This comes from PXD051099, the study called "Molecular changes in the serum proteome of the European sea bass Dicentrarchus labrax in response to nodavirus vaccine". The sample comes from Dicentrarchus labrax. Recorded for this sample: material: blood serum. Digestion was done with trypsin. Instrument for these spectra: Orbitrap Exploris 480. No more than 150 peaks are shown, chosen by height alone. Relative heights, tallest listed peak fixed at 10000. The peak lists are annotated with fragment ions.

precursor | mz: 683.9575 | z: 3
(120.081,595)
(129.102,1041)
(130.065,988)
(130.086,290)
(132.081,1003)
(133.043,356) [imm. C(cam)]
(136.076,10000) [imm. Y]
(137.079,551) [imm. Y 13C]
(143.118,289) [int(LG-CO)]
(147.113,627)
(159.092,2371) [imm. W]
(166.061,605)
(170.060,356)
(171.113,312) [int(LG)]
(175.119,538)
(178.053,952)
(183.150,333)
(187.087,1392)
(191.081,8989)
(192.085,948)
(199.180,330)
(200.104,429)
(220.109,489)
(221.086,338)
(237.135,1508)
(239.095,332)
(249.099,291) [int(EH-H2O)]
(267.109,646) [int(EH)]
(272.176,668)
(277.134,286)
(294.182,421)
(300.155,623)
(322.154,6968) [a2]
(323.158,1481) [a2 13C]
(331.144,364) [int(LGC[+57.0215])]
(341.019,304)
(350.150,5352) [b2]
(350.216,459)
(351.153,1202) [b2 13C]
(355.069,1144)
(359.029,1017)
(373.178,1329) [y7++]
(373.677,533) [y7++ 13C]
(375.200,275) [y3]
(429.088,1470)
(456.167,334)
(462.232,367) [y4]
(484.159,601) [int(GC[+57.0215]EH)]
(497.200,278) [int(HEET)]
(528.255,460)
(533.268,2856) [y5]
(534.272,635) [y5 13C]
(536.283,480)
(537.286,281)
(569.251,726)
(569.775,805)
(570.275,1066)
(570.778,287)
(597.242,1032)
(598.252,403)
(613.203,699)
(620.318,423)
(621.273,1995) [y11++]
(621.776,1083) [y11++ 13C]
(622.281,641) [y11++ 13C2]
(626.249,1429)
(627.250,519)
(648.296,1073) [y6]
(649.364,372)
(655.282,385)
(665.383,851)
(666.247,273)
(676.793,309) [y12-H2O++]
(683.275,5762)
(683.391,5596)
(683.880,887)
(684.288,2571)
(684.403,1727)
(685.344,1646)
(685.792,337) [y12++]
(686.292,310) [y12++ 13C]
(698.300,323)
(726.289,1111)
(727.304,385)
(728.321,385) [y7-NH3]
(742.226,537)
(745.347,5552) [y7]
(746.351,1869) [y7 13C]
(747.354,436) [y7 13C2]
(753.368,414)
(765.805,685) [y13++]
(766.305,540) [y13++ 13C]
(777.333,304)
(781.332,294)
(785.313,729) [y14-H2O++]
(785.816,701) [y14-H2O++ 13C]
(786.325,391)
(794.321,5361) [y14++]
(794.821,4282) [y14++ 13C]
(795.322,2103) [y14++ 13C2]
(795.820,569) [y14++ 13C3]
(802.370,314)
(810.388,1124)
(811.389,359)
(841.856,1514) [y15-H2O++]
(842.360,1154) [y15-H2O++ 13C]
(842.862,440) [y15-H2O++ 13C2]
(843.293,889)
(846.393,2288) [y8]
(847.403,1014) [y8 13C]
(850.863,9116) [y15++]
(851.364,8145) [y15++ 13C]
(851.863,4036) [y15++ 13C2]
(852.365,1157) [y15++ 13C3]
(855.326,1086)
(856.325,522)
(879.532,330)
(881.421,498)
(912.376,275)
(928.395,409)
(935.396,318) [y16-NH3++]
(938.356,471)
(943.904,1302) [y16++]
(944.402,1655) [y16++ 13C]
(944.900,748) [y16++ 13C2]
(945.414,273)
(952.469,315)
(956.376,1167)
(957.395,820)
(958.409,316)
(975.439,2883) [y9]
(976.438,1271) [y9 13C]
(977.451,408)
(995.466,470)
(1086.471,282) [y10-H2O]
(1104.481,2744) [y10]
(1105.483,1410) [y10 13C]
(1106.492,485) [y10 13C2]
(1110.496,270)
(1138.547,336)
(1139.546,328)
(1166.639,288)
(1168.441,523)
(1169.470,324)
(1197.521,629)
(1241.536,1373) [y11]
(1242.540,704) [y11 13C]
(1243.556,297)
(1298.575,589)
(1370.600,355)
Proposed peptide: YWLGC[+57.0215]EHEETPDASRAE - confident
PTMs: carbamidomethylation on C5 | Protein: Vitronectin b (vtnb, A0A8C4D8N5) | Position in protein: 428-444 | Neutral mass: 2048.851 Da